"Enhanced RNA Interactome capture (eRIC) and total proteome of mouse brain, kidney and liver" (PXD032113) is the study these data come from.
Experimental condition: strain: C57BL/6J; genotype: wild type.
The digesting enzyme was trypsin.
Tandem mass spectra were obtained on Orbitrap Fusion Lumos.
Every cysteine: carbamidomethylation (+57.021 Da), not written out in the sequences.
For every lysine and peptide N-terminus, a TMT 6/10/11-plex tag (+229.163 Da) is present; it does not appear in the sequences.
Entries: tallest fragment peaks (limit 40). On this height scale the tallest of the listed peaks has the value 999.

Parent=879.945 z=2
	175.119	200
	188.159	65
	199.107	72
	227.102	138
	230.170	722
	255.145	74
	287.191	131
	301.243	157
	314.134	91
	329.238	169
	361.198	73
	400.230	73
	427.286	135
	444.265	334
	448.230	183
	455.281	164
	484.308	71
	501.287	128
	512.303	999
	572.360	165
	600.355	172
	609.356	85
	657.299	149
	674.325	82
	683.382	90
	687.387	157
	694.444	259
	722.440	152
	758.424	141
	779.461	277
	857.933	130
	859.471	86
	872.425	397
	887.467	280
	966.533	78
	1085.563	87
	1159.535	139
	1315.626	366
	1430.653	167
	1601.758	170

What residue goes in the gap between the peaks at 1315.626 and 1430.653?
The gap amounts to 115.027; the matching residue is aspartate (D) at residue mass 115.027.

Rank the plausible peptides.
VDGVSAEPTPESWR, 99%

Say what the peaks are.
175.119 y_1; 199.107 internal PT; 227.102 internal EP; 230.170 tag ion; 301.243 a_1; 314.134 internal PES; 329.238 b_1; 361.198 y_2; 444.265 b_2; 448.230 y_3; 501.287 b_3; 572.360 a_4; 600.355 b_4; 657.299 y_5-NH3; 674.325 y_5; 687.387 b_5; 758.424 b_6; 859.471 a_7; 872.425 y_7; 887.467 b_7; 1085.563 b_9; 1159.535 y_10; 1315.626 y_12; 1430.653 y_13

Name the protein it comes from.
Long-chain fatty acid transport protein 2 (Slc27a2, O35488), residues 198 to 211.